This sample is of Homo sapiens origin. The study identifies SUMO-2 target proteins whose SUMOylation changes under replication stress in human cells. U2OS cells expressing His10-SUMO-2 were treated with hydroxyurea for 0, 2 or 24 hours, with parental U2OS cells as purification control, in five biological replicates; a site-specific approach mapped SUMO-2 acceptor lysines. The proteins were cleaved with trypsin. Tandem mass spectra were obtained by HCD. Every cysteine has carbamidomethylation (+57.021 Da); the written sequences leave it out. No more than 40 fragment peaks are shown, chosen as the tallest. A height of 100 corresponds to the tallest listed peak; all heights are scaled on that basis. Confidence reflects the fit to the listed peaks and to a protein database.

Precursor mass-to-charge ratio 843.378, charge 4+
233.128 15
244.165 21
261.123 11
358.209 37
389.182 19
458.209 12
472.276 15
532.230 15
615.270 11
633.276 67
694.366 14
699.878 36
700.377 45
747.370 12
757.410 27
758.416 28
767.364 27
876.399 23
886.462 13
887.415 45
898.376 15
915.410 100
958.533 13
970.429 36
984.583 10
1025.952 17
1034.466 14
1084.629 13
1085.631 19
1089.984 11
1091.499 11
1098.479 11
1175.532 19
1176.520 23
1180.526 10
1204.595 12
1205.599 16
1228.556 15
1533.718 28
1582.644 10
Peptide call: [+43.0058]-RNSMTPNAPYQQGMSMPDVMGRMPYEPNK (0.90)
Modifications: carbamylation on the N-terminus
Theoretical neutral mass: 3369.4821 Da
Matched intensity: 62%
Protein match: AT-rich interactive domain-containing protein 1B (ARID1B, Q8NFD5)
Residues: 1321-1349
Organism: Homo sapiens
Observed mass: 3369.483 Da
Stretches of unproven order: R1-M4, P6-A8, P9-Y10, G13-M14, S15-M16, P17-M23, P24-E26, P27-K29
Explained peaks:
- internal PY-CO, 233.128
- internal PY, 261.123
- y3, 358.209
- internal PYQ, 389.182
- b8 2+, 458.209
- b4, 532.230
- b5-H2O, 615.270
- b5, 633.276
- y6, 747.370
- y13 2+, 767.364
- y15 2+, 876.399
- a8, 887.415
- b8-NH3, 898.376
- b8, 915.410
- y17 2+, 970.429
- y18-NH3 2+, 1025.952
- y18 2+, 1034.466
- y19-NH3 2+, 1089.984
- y19 2+, 1098.479
- b10, 1175.532
- y21 2+, 1228.556
- y13, 1533.718